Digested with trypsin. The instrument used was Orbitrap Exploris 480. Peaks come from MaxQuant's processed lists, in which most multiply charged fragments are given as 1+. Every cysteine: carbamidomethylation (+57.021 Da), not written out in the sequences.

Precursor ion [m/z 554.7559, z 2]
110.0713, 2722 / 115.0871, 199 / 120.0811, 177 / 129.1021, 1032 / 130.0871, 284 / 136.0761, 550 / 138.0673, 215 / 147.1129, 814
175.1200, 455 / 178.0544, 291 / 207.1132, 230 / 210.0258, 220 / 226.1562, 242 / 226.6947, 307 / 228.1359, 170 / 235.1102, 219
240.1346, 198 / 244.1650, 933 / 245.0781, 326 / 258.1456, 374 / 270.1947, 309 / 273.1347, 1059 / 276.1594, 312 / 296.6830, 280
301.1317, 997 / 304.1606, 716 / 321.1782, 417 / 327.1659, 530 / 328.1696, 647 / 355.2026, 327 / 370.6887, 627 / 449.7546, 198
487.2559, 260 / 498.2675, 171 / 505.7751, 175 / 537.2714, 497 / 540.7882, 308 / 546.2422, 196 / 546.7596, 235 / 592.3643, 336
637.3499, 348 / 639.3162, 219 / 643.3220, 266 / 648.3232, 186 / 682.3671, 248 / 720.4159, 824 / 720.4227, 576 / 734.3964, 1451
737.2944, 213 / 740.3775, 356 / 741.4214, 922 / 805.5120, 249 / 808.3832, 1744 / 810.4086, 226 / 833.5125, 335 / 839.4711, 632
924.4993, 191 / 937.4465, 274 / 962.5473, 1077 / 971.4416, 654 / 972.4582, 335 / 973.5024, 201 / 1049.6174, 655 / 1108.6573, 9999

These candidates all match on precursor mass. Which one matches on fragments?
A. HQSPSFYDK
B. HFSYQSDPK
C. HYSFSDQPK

C, peptide HYSFSDQPK.

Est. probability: 99%
Ions assigned:
110.0713 → imm. H
120.0811 → imm. F
129.1021 → y1-H2O
130.0871 → y1-NH3
136.0761 → imm. Y
147.1129 → y1
226.1562 → y2-H2O
244.1650 → y2
273.1347 → a2
301.1317 → b2
355.2026 → y3-NH3
487.2559 → y4
546.2422 → precursor-NH3^2
737.2944 → b6
808.3832 → y7
971.4416 → y8